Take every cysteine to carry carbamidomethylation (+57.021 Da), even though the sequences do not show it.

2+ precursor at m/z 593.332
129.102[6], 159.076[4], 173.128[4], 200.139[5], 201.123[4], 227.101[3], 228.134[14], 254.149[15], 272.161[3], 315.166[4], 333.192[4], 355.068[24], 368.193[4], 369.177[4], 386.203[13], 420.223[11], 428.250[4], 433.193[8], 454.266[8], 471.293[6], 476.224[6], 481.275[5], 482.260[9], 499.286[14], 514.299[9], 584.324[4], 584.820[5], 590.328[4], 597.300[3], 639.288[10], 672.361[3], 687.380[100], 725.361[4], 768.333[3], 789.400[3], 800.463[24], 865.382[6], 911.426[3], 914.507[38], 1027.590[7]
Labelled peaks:
y1-H2O 129.102
b2 159.076
internal SL-CO 173.128
internal LN-CO 200.139
internal SL 201.123
internal LN 228.134
b3-H2O 254.149
b3 272.161
internal SLN 315.166
y2 333.192
b4-H2O 368.193
b4-NH3 369.177
b4 386.203
y3 420.223
internal SLNL 428.250
a5 471.293
b5-H2O 481.275
b5-NH3 482.260
b5 499.286
y9++ 514.299
prec-H2O++ 584.324
prec-NH3++ 584.820
y5 590.328
y6 687.380
y7 800.463
y8 914.507
y9 1027.590
Best match: ASLNLPAVSWK, high
PTMs: none; Formula: C55H88N14O15; Matched intensity: 79%; Taxon: Homo sapiens; Order not shown by the fragments: A1-S2, A7-V8, W10-K11

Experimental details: The sample originates from Homo sapiens. Fragmentation used: HCD.